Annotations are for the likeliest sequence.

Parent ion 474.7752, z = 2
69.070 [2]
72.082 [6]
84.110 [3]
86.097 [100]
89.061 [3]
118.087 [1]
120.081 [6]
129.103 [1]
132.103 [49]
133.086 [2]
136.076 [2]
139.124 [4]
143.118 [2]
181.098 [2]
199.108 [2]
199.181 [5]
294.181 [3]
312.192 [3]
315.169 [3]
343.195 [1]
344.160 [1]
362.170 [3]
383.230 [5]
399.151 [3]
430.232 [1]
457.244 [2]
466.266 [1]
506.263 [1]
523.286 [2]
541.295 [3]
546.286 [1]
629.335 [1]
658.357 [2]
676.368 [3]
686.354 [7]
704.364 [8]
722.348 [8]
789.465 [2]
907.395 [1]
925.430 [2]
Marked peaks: immonium L/I = 86.097; y1 = 132.103; b7 = 704.364; b7-H2O = 686.354; b4 = 383.230; b3 = 312.192; a7 = 676.368; b3-H2O = 294.181; b6 = 541.295; b6-H2O = 523.286; immonium Y = 136.076; precursor-NH3 2+ = 466.266
First choice: TLPASAYII (75%) / TPLASAYII (15%)
The order of two neighbouring residues is in doubt.
Measured neutral mass: 947.536 Da

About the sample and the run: The sample analysed here came from Homo sapiens. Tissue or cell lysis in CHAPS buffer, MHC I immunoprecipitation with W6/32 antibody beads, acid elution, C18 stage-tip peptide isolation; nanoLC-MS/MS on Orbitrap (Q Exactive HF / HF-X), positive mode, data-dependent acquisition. Experimental condition: extract: MHC class I immunoprecipitated peptides. The workflow contained no protease digestion step.